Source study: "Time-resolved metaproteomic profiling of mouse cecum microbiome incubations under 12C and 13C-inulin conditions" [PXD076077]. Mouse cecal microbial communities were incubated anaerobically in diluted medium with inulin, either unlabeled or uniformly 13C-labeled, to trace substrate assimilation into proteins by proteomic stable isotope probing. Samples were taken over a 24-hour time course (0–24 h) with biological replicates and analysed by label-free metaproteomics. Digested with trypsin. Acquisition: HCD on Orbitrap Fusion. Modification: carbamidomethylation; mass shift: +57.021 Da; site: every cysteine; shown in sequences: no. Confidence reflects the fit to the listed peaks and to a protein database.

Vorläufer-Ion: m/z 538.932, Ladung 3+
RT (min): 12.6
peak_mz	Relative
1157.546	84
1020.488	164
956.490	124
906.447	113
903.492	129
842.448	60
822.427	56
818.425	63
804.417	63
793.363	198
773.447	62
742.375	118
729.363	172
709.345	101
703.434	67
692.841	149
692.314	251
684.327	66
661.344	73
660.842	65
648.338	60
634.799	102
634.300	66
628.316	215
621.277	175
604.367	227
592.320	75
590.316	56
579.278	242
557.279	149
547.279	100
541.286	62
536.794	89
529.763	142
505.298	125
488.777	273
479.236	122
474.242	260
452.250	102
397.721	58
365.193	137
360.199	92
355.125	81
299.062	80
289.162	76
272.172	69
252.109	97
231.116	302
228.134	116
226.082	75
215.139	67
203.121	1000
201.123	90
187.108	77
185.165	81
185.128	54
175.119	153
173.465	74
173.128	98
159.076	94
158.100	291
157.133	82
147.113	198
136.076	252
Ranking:
  MVVQHNLTAM(ox)NANR 0.98
Chemical formula: C65H111N23O21S2 | Calculated mass: 1613.7766 Da | Cleavages seen: 12 of 13 | Observed mass: 1613.774 Da | Order not shown by the fragments: V3-Q4
Peak annotations: 175.119 y1+, 289.162 y2+, 360.199 y3+, 474.242 y4+, 621.277 y5+, 692.314 y6+, 793.363 y7+, 906.447 y8+, 1020.488 y9+, 1157.546 y10+, 579.278 y10++, 692.841 y12++, 742.375 y13++, 231.116 b2+, 709.345 b6+, 822.427 b7+, 557.279 y5-CH4SO+, 628.316 y6-CH4SO+, 729.363 y7-CH4SO+, 842.448 y8-CH4SO+, 956.490 y9-CH4SO+, 547.279 y10-CH4SO++, 634.300 y11-H2O++, 634.799 y11-NH3++, 660.842 y12-CH4SO++, 684.327 y12-NH3++, 804.417 b7-H2O+, 203.121 a2+, 215.139 internal LT, 228.134 internal VQ, 252.109 internal HN, 365.193 internal VQH, 479.236 internal VQHN, 661.344 y12-CH4SO++ iso1